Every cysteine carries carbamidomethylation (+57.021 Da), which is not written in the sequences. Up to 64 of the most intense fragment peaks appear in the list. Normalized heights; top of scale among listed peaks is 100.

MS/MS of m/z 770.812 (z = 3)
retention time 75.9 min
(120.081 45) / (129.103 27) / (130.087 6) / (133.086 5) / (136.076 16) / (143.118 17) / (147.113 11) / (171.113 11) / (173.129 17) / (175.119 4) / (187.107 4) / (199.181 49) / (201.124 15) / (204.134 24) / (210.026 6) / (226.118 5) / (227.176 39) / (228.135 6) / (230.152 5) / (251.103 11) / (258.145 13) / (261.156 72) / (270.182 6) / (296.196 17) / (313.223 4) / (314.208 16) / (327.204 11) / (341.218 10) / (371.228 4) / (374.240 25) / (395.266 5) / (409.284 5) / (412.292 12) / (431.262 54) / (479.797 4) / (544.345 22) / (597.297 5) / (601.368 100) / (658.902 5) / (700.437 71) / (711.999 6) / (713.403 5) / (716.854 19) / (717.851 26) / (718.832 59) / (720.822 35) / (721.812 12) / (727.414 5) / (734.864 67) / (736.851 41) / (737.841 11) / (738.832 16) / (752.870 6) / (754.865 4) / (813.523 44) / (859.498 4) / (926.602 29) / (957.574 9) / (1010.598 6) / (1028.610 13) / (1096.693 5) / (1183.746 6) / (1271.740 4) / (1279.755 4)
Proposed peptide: LLSLLNGFVAVSGIILVGLGIGGK (very strong, 99%)
Formula: C109H188N26O28
Intensity explained: 66%
Source protein: Tetraspanin-16 (TSPAN16, Q9UKR8)
Protein positions: 14-37
Species: Homo sapiens
Marked peaks:
- y1, 147.11
- y2, 204.13
- y3, 261.16
- y4, 374.24
- y5, 431.26
- y6, 544.35
- y7, 601.37
- y8, 700.44
- y9, 813.52
- y10, 926.60
- y13, 1183.75
- b2, 227.18
- b3, 314.21
- b9, 957.57
- b10, 1028.61
- b13, 1271.74
- y1-18, 129.10
- y1-17, 130.09
- y2-17, 187.11
- b3-18, 296.20
- b4-18, 409.28
- b10-18, 1010.60
- a2, 199.18
- internal-VA-28, 143.12
- internal-VA, 171.11
- internal-LS-28, 173.13
- internal-LS, 201.12
- internal-LN, 228.14
- internal-AVS, 258.15
- internal-VAV, 270.18
- internal-VGLG, 327.20
- internal-LLN, 341.22
- internal-SGII, 371.23
- imm. F, 120.08

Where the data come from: Material from Homo sapiens was analysed. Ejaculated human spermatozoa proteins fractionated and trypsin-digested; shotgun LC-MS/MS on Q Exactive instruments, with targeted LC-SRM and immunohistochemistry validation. Sample conditions: material: ejaculated spermatozoa. Proteins were cut into peptides with trypsin. The experiment used HCD for fragmentation.